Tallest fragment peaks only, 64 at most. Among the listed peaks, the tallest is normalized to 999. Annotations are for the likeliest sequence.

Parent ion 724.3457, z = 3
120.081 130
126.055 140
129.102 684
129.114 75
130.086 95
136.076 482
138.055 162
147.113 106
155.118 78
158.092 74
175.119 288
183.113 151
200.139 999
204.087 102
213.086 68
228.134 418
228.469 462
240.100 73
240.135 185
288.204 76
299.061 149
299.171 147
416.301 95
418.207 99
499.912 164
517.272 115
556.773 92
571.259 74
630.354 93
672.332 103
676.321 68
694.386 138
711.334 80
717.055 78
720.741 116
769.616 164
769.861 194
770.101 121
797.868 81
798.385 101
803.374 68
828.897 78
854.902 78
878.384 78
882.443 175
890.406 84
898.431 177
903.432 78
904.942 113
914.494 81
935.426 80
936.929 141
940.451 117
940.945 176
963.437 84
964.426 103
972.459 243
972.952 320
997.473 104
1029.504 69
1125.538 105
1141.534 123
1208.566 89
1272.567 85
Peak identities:
mz,ion
200.139,a2
136.076,Y immonium
228.134,b2
175.119,y1
972.459,y17++
940.945,y17-CH4SO++ iso1
882.443,y7
299.171,b3
936.929,y16++
694.386,y5
940.451,y17-CH4SO++
1125.538,y10
997.473,y8
416.301,y3
1208.566,y11-CH4SO
1272.567,y11
963.437,y17-H2O++
828.897,y14++
878.384,b16++
288.204,y2
129.114,R immonium
158.092,y1-NH3
Best hit: NLASEKQQM(ox)GADGMYDKLR [0.80]; alternatively NLASEKQQMGADGM(ox)YDKLR [0.20]
Taxon: Homo sapiens
Measured neutral mass: 2170.015 Da

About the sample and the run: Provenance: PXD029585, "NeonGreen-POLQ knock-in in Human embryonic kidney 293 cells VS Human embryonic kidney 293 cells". The biological source of the sample is Homo sapiens. The sample: strain: HEK-293T; material: nuclear extract; extract: mNeonGreen-Trap immunoprecipitation. Enzyme: trypsin. Instrument and fragmentation method: Orbitrap Exploris 480, HCD.